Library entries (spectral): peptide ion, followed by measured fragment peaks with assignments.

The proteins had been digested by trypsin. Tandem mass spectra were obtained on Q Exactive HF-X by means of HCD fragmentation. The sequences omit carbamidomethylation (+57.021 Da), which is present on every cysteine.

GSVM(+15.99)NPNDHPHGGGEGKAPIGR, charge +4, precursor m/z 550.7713
129.104(27)
145.063(14) = b2
159.115(12)
166.089(21)
186.126(13) = GK internal
198.127(14)
216.739(18)
217.067(17)
221.645(36) = y4++
226.122(51) = b3-H2O
244.133(18) = b3
257.164(17) = y5++
262.090(25) = M(+15.99)N internal
300.955(17)
345.230(13) = y3
349.723(20) = y7++
373.160(11) = b4-H2O
411.562(10) = y13+++
418.715(11)
442.283(83) = y4
464.196(10) = PNDH internal
499.779(18) = y11++
513.322(55) = y5
514.757(15) = y20++++
515.005(11) = y20++++ M+1
530.769(10)
535.016(11)
565.957(100) = y17+++
598.297(13)
598.631(18)
603.967(31) = y18+++
604.305(53) = y18+++ M+1
616.840(34) = y13++
617.334(20)
631.652(10)
647.640(16)
652.982(38) = y19+++
685.370(10) = y14++
848.433(30) = y17++
848.927(38) = y17++ M+1
Assignment confidence: 99%

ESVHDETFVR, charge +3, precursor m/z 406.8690
102.057(36) = a1
104.054(10)
110.073(43) = imm(H)
120.083(98) = imm(F)
126.057(9)
129.104(33)
130.088(12)
136.078(21)
143.120(13)
147.115(20)
169.136(12)
171.079(12)
174.995(16)
175.121(60) = y1
214.090(20)
237.138(10) = VH internal
244.096(12)
253.000(13)
253.097(14) = HD internal
257.165(10) = y2-NH3
274.191(90) = y2
358.660(11)
375.205(11)
380.210(12)
380.732(10)
420.225(13)
421.262(100) = y3
435.204(21) = b4-H2O
443.219(11) = y7-H2O++
452.226(31) = y7++
519.296(25)
522.312(26) = y4
550.232(49) = b5-H2O
569.313(23)
672.363(10)
679.277(35) = b6-H2O
700.351(28)
760.457(11)
762.311(14)
766.379(13) = y6
Assignment confidence: 99%